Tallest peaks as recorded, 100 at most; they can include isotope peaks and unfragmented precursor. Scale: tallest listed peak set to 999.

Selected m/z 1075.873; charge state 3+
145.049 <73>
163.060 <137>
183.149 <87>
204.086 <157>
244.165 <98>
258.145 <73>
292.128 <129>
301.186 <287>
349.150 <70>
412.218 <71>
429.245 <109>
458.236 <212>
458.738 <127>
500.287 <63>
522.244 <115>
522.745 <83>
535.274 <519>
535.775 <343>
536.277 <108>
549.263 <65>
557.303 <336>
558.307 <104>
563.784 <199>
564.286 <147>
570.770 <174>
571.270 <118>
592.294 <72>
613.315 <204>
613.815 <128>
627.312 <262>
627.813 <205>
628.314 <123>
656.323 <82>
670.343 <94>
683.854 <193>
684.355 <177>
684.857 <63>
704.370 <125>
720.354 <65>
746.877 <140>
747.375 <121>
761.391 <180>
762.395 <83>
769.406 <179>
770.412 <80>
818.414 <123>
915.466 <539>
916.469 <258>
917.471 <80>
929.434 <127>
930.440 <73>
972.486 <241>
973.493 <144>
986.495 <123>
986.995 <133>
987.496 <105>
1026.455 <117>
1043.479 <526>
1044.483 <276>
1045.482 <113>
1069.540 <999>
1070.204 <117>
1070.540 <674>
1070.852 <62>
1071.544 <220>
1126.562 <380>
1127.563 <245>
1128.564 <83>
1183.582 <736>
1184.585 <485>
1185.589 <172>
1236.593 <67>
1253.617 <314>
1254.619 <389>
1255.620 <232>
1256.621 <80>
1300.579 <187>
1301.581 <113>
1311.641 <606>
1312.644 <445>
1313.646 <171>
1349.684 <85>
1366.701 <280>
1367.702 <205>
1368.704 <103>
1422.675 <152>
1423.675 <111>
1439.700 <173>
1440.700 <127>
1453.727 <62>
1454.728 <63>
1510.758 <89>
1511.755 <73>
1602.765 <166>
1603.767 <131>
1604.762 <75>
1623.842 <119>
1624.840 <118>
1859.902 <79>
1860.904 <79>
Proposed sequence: (ac)-KELEQVC(cam)NPIISGLYQGAGGPGPGGFGAQGPK [75%] / K(ac)ELEQVC(cam)NPIISGLYQGAGGPGPGGFGAQGPK [25%]
Measured neutral mass: 3224.597 Da
Marked peaks, taking the likeliest candidate: 244.165 (y2); 258.145 (ISG internal); 292.128 (YQ internal); 301.186 (y3); 349.150 (YQG internal); 412.218 (y4-17); 429.245 (y4); 458.236 (y10(2+)); 458.738 (y10(2+) isotope); 522.244 (b8(2+)); 522.745 (b8(2+) isotope); 535.274 (y12(2+)); 535.775 (y12(2+) isotope); 536.277 (y12(2+) 2nd isotope); 557.303 (y6); 558.307 (y6 isotope); 563.784 (y13(2+)); 564.286 (y13(2+) isotope); 570.770 (b9(2+)); 571.270 (b9(2+) isotope); 592.294 (y14(2+)); 627.312 (b10(2+)); 627.813 (b10(2+) isotope); 628.314 (b10(2+) 2nd isotope); 656.323 (y16(2+)); 670.343 (b5); 683.854 (b11(2+)); 684.355 (b11(2+) isotope); 684.857 (b11(2+) 2nd isotope); 704.370 (y7); 720.354 (y17(2+)); 746.877 (b13-18(2+)); 747.375 (b13-18(2+) isotope); 761.391 (y8); 762.395 (y8 isotope); 769.406 (b6); 770.412 (b6 isotope); 818.414 (y9); 915.466 (y10); 916.469 (y10 isotope); 917.471 (y10 2nd isotope); 929.434 (b7); 930.440 (b7 isotope); 972.486 (y11); 973.493 (y11 isotope); 986.495 (b17(2+)); 986.995 (b17(2+) isotope); 987.496 (b17(2+) 2nd isotope); 1026.455 (b8-17); 1043.479 (b8); 1044.483 (b8 isotope); 1045.482 (b8 2nd isotope); 1069.540 (y12); 1070.540 (y12 isotope); 1071.544 (y12 2nd isotope); 1126.562 (y13); 1127.563 (y13 isotope); 1128.564 (y13 2nd isotope); 1183.582 (y14); 1184.585 (y14 isotope); 1185.589 (y14 2nd isotope); 1236.593 (b10-17); 1253.617 (b10); 1254.619 (y15); 1255.620 (y15 isotope); 1256.621 (y15 2nd isotope); 1311.641 (y16); 1312.644 (y16 isotope); 1313.646 (y16 2nd isotope); 1349.684 (b11-17); 1366.701 (b11); 1367.702 (b11 isotope); 1368.704 (b11 2nd isotope); 1422.675 (y17-17); 1423.675 (y17-17 isotope); 1439.700 (y17); 1440.700 (y17 isotope); 1453.727 (b12); 1454.728 (b12 isotope); 1510.758 (b13); 1511.755 (b13 isotope); 1602.765 (y18); 1603.767 (y18 isotope); 1604.762 (y18 2nd isotope); 1623.842 (b14); 1624.840 (b14 isotope); 1859.902 (y21); 1860.904 (y21 isotope)

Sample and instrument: Experimental condition: extract: in-gel trypsin digest. Analysis was carried out on Q Exactive.